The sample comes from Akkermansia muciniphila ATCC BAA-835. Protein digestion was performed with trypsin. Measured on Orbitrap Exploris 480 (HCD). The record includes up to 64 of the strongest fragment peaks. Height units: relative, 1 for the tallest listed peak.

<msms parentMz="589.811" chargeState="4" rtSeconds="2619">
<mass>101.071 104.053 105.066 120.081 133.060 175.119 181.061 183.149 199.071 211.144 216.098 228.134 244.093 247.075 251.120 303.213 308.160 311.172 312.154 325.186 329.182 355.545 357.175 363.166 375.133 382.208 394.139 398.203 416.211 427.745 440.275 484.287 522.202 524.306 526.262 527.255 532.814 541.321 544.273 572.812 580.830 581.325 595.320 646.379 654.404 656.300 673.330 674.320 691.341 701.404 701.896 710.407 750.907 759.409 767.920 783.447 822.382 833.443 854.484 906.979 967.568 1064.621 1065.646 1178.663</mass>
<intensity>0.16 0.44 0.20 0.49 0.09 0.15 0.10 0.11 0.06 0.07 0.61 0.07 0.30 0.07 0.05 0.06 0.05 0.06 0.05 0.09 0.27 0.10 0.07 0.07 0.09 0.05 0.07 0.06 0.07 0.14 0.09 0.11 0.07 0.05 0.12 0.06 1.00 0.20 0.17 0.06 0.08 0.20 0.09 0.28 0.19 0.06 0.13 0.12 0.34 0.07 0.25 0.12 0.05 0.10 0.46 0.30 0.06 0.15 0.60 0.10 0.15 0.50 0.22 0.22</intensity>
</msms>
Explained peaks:
y1 175.119
y2 303.213
y3 440.275
y4 541.321
y5 654.404
y6 783.447
y7 854.484
y7^2 427.745
y8 967.568
y8^2 484.287
y9 1064.621
y9^2 532.814
y9^3 355.545
y10 1178.663
y11^2 646.379
y12^2 710.407
y13^2 767.920
y14^2 833.443
y15^2 906.979
b2 216.098
b3 329.182
b4 416.211
b5 544.273
b6 691.341
b7 822.382
y9-NH3^2 524.306
y10-H2O^2 580.830
y10-NH3^2 581.325
y12-H2O^2 701.404
y12-NH3^2 701.896
y13-NH3^2 759.409
b2-NH3 199.071
b3-H2O 311.172
b3-NH3 312.154
b4-H2O 398.203
b5-H2O 526.262
b6-H2O 673.330
b6-NH3 674.320
PL-CO internal 183.149
PL internal 211.144
IN internal 228.134
DQ internal 244.093
MD internal 247.075
INP internal 325.186
DQI internal 357.175
SQF internal 363.166
MDQ internal 375.133
QFMD internal 522.202
imm Q 101.071
imm M 104.053
imm F 120.081
Suggested sequence: SQLSQFMDQINPLAELTHKR, probability 99%
Chemical formula: C102H166N30O32S | Intensity explained: 90% | Bond coverage: 18 of 19 | Measured neutral mass: 2355.215 Da | Residues the ladder does not order: S1-Q2